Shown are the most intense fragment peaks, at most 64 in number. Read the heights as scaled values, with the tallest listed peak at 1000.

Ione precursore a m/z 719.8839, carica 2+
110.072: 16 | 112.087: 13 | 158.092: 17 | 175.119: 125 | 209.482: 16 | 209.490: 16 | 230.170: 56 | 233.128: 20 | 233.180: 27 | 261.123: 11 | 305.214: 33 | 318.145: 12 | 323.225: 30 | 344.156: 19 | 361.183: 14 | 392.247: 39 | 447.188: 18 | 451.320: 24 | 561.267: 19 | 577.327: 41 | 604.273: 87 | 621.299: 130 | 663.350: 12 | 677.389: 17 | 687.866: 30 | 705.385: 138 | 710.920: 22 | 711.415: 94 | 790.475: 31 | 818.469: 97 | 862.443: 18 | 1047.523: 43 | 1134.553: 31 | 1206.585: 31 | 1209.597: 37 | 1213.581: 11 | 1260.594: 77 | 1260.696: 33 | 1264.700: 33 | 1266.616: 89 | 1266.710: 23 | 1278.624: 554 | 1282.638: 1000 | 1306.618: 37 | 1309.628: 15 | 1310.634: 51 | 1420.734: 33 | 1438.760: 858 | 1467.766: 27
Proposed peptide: (tmtpro)-SGQQIPYGER (99%)
Calculated monoisotopic mass: 1437.7537 Da; Share of listed intensity explained: 41%; Cleavages seen: 6 of 9; Protein: YLP motif-containing protein 1 (YLPM1, A0A9F2NBA4); Position in protein: 1654-1663; Protein's organism: Python bivittatus; Measured neutral mass: 1437.753 Da
Peak identities:
110.072: 16 (none) | 112.087: 13 (Imm-R-NH3) | 158.092: 17 (y1-NH3) | 175.119: 125 (y1) | 209.482: 16 (none) | 209.490: 16 (none) | 230.170: 56 (none) | 233.128: 20 (none) | 233.180: 27 (none) | 261.123: 11 (none) | 305.214: 33 (cleaved tag) | 318.145: 12 (none) | 323.225: 30 (none) | 344.156: 19 (y3-NH3) | 361.183: 14 (y3) | 392.247: 39 (b1) | 447.188: 18 (none) | 451.320: 24 (none) | 561.267: 19 (none) | 577.327: 41 (b3) | 604.273: 87 (y5-NH3) | 621.299: 130 (y5) | 663.350: 12 (none) | 677.389: 17 (a4) | 687.866: 30 (none) | 705.385: 138 (b4) | 710.920: 22 (none) | 711.415: 94 (none) | 790.475: 31 (a5) | 818.469: 97 (b5) | 862.443: 18 (y7) | 1047.523: 43 (y9) | 1134.553: 31 (none) | 1206.585: 31 (none) | 1209.597: 37 (none) | 1213.581: 11 (none) | 1260.594: 77 (none) | 1260.696: 33 (none) | 1264.700: 33 (none) | 1266.616: 89 (none) | 1266.710: 23 (none) | 1278.624: 554 (none) | 1282.638: 1000 (none) | 1306.618: 37 (none) | 1309.628: 15 (none) | 1310.634: 51 (none) | 1420.734: 33 (none) | 1438.760: 858 (parent) | 1467.766: 27 (none)

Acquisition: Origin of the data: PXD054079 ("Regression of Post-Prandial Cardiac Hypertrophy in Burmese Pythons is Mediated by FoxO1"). The biological material was derived from Python bivittatus. The sample: material: heart ventricle tissue; mixed: pooled feeding timepoints (TMT multiplex). The proteins had been digested by trypsin. The spectra were recorded on Q Exactive HF-X. Fragments with a clear isotope pattern were recalculated as singly charged ions.